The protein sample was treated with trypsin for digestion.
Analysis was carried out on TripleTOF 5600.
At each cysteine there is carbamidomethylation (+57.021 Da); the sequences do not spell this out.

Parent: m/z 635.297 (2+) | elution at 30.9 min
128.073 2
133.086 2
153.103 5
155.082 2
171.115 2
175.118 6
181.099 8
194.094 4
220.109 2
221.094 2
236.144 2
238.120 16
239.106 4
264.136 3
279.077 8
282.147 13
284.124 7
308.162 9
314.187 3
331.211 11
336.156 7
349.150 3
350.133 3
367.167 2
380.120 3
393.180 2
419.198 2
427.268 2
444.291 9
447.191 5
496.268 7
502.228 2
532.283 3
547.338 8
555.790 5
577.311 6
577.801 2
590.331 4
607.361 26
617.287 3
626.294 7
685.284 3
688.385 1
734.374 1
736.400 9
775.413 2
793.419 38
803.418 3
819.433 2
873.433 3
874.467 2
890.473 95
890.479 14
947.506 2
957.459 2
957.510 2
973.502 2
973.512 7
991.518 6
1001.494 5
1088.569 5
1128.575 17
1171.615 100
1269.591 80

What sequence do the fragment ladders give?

The precursor m/z of 635.297 at charge 2+ translates to a neutral mass of 1268.579 Da.

The y series is read from the C-terminus and starts from water plus a proton (19.018):
y1 175.118: +156.100 = R
y(n) 331.211: +156.093 = a gap that may be R, or G + V (this step gives no order)
y(n) 444.291: +113.080 = L/I
y(n) 607.361: +163.070 = Y
y(n) 736.400: +129.039 = E
y(n) 793.419: +57.019 = G
y(n) 890.473: +97.054 = P
y(n) 991.518: +101.045 = T
y(n) 1088.569: +97.051 = P
MH+ minus the last y ion: 181.02 = T(+79.97)

Take a proton (1.007) as the start and read the b series from the N-terminus:
b2 279.077: +278.070 = a gap that may be M + M(+15.99) (this step gives no order)
b3 380.120: +101.043 = T

Result: T[+79.9663]PTPGEYL[156.093 Da]R, incomplete where a mass is shown. I and L are not distinguished.

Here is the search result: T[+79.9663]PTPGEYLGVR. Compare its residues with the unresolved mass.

156.093 = GV (calculated 156.090)
Whole peptide: calculated 1268.580 Da, measured 1268.579.

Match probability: 0.99
Ions assigned:
y1: 175.12
y3: 331.21
y4: 444.29
y5: 607.36
y6: 736.40
y7: 793.42
y8: 890.47
y9: 991.52
y9^2: 496.27
y10: 1088.57
b2: 279.08
b3: 380.12
y3-17: 314.19
y4-17: 427.27
y5-17: 590.33
y7-18: 775.41
y8-17: 873.43
y9-18: 973.51
b2-98: 181.10
b3-98: 282.15
parent-18^2: 626.29
parent: 1269.59
PG internal: 155.08
LG internal: 171.12
PGE internal: 284.12
GEY internal: 350.13